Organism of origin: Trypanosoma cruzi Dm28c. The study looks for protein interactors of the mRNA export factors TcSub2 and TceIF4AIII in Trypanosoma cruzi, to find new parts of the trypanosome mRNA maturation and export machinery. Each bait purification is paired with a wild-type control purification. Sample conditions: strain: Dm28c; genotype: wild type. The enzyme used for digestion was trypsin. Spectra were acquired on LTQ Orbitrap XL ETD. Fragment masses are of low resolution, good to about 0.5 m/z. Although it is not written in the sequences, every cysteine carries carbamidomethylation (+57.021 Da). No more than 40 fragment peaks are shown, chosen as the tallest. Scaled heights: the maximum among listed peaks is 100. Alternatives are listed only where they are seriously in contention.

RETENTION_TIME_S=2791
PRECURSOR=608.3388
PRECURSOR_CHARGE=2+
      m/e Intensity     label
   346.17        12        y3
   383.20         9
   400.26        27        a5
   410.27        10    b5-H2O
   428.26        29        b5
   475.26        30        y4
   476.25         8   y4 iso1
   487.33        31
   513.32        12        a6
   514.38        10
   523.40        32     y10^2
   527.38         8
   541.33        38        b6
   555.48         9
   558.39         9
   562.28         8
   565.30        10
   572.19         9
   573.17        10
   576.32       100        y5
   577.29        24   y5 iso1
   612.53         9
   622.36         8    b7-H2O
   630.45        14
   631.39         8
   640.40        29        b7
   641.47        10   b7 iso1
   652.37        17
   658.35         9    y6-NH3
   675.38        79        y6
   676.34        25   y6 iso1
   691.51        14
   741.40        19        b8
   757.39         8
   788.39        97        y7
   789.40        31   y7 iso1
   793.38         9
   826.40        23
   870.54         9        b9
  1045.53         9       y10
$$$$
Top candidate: GISGILVTENGR - firm
Modifications: none; Monoisotopic mass: 1214.6619 Da; Precursor mass error: +0.9 ppm; Share of listed intensity explained: 75%; Cleavages seen: 6 of 11; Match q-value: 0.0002; Protein: Inosine-5'-monophosphate dehydrogenase (TCDM_09871, V5BDG8); Location: 134-145; Measured neutral mass: 1214.663 Da; Order not shown by the fragments: G1-I2, S3-I5, N10-R12